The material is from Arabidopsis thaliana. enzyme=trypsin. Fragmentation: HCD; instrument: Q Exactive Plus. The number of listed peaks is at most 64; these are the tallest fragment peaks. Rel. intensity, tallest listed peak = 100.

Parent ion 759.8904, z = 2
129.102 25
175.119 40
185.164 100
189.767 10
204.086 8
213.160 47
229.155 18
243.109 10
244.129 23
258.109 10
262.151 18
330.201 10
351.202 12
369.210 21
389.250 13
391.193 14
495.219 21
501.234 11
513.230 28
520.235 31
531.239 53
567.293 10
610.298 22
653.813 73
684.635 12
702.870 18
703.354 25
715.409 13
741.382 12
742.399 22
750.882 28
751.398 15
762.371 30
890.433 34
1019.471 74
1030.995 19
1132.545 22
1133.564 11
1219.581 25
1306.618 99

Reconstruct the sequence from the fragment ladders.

Precursor neutral mass is 1517.766 Da (m/z 759.8904, charge state 2+).

Start at 19.018 (water plus a proton) and follow the y series from the C-terminus:
y1 175.119: +156.101 = R
y2 262.151: +87.032 = S
y3 391.193: +129.042 = E
y4 520.235: +129.042 = E
y(n) 762.371: +242.136 = a gap that could be E + L/I, or K + N
y(n) 890.433: +128.062 = Q
y(n) 1019.471: +129.038 = E
y(n) 1132.545: +113.074 = L/I
y(n) 1219.581: +87.036 = S
y(n) 1306.618: +87.037 = S
Between the last y ion and the whole peptide (MH+): 212.16 = a gap that could be L/I + V

Sequence with mass gaps: <gap 212.16>SSLEQ<gap 242.136>EESR. I and L are not distinguished.

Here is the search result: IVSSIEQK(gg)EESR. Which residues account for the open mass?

Gap 212.16 -> IV (212.152)
Gap 242.136 -> K(gg) (242.138)
Its calculated mass is 1517.769 Da, and the precursor gives 1517.766.

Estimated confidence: 0.99
Peak assignments: 175.119 y1; 262.151 y2; 391.193 y3; 520.235 y4; 762.371 y5; 890.433 y6; 1019.471 y7; 1132.545 y8; 1219.581 y9; 610.298 y9 2+; 1306.618 y10; 653.813 y10 2+; 703.354 y11 2+; 213.160 b2; 501.234 y7-H2O 2+; 369.210 b4-H2O; 185.164 a2; 750.882 p-H2O 2+; 258.109 int(EQ)